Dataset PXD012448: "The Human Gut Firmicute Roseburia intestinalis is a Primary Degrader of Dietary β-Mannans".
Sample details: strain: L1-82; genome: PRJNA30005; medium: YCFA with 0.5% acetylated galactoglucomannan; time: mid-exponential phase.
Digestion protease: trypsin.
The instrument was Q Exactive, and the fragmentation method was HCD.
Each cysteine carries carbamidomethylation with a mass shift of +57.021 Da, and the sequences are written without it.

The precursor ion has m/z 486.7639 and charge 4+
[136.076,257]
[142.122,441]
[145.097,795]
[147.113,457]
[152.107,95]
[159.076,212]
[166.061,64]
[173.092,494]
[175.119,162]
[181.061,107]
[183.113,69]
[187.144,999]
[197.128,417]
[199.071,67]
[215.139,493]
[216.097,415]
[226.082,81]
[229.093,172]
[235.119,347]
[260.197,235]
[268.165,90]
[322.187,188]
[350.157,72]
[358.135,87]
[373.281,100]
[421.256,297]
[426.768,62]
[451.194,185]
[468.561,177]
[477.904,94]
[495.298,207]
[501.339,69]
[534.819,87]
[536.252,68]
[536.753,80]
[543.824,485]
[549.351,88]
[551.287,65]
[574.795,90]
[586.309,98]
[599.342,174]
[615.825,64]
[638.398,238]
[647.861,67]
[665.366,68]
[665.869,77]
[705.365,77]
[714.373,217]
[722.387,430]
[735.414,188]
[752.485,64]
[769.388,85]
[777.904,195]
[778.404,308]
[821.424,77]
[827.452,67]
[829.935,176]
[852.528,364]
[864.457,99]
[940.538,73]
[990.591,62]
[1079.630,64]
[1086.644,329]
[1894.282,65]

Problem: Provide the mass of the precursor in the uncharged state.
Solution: 1943.026 Da; that is (m/z − 1.00728) times 4.

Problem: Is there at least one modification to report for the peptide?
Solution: The answer is no.

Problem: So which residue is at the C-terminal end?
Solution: K, that is, lysine.

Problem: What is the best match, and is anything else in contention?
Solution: ITASQNNEPHTLHQLLK (confidence 99%)

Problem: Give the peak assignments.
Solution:
y3²⁺ 187.14
internal TA-CO 145.10
internal TA 173.09
b2 215.14
y9²⁺ 543.82
y1 147.11
y12²⁺ 722.39
b2-H2O 197.13
internal SQ 216.10
y7 852.53
internal PH 235.12
y9 1086.64
y13-NH3²⁺ iso1 778.40
y5 638.40
y2 260.20
internal AS 159.08
y8²⁺ 495.30
y13-NH3²⁺ 777.90
y14²⁺ 829.94
y10-H2O²⁺ 599.34
internal NN 229.09
y3 373.28
internal PHTLH 586.31
b3-H2O 268.17
y9-H2O²⁺ 534.82
internal NNE 358.14
y11²⁺ iso1 665.87
y14-NH3²⁺ 821.42
y4 501.34
y11²⁺ 665.37
y7²⁺ 426.77

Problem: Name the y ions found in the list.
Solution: y1, y2, y3, y4, y5, y7, y8, y9, y11, y12 and y14.